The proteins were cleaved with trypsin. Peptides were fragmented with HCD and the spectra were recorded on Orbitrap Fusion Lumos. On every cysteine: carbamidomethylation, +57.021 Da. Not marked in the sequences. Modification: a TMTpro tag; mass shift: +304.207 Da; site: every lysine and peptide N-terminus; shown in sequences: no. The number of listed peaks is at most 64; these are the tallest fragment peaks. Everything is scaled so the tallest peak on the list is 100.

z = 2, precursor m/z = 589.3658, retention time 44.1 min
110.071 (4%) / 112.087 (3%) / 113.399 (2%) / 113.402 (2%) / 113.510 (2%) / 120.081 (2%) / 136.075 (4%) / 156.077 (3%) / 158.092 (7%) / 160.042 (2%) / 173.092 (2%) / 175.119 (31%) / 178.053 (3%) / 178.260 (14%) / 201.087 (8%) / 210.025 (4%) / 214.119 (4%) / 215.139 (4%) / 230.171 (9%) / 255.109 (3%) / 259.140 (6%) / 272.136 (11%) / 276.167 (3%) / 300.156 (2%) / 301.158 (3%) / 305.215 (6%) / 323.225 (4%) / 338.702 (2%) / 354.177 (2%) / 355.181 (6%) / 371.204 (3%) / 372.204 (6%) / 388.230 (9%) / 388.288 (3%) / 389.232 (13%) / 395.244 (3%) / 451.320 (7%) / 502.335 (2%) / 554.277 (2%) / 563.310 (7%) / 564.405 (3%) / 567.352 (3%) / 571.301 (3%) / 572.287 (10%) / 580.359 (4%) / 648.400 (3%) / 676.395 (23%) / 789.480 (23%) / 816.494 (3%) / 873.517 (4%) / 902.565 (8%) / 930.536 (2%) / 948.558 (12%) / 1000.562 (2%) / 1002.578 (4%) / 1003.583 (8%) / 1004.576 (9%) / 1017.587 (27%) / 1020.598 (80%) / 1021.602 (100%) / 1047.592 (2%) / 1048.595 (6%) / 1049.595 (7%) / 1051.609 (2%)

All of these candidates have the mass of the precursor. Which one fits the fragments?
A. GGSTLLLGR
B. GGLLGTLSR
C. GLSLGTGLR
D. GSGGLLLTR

GSGGLLLTR, choice D. How many b and y ions match? 2 for A, 2 for B, 2 for C and 8 for D.

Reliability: 0.99
Peaks accounted for: [(112.087, "immonium R-NH3"), (158.092, "y(1)-NH3"), (175.119, "y(1)"), (259.140, "y(2)-NH3"), (276.167, "y(2)"), (305.215, "intact tag"), (502.335, "y(4)"), (563.310, "b(4)"), (580.359, "parent-H2O++"), (648.400, "a(5)"), (676.395, "b(5)"), (789.480, "b(6)"), (816.494, "y(8)"), (902.565, "b(7)")]